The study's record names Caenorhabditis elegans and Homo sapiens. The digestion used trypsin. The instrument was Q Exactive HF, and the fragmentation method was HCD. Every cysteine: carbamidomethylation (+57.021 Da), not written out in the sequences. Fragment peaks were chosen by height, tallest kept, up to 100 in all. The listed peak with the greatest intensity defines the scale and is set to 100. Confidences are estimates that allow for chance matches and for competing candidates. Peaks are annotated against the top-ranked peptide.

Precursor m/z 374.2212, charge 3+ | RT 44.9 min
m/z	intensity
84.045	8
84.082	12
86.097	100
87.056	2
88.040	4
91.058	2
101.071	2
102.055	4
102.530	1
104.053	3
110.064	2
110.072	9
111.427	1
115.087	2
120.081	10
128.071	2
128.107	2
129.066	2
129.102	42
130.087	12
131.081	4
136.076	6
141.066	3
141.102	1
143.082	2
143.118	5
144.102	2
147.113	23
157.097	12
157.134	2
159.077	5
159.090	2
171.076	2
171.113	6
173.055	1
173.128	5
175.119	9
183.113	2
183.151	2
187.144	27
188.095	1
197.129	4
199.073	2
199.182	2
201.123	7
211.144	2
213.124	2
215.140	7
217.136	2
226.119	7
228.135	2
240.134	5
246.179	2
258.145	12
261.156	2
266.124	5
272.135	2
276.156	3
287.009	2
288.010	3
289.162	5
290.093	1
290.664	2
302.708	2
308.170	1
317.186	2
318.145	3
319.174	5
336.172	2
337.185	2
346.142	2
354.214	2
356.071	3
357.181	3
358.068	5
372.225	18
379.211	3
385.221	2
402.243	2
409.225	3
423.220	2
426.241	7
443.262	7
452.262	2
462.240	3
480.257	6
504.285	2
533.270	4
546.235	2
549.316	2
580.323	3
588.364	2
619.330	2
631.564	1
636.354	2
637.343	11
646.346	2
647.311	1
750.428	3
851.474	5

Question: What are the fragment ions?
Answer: {"imm. L/I": 86.097, "y1-18": 129.102, "TI-28 internal": 187.144, "y1": 147.113, "y3": 372.225, "y2-17": 258.145, "GV internal": 157.097, "y1-17": 130.087, "imm. K-17": 84.082, "y6": 637.343, "imm. H": 110.072, "imm. Q-17": 84.045, "VT internal": 201.123, "y4": 443.262, "y8^2": 426.241, "TI internal": 215.140, "PQ internal": 226.119, "b2": 171.113, "a2": 143.118, "y8": 851.474, "y6^2": 319.174, "GHA internal": 266.124, "VT-28 internal": 173.128, "TI-18 internal": 197.129, "IGHA internal": 379.211, "y7": 750.428, "y5": 580.323, "imm. Q": 101.071, "VT-18 internal": 183.113, "y10^2": 504.285, "y5^2": 290.664, "y3-18": 354.214, "IGH internal": 308.170}

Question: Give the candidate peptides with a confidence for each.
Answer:
* IGVTIGHAPQK [99%]

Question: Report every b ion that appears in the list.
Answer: b2.

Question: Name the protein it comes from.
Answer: Large ribosomal subunit protein bL17m (mrpl-17, Q9N3F3, Caenorhabditis elegans), residues 13 to 23.

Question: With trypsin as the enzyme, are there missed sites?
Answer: It has none.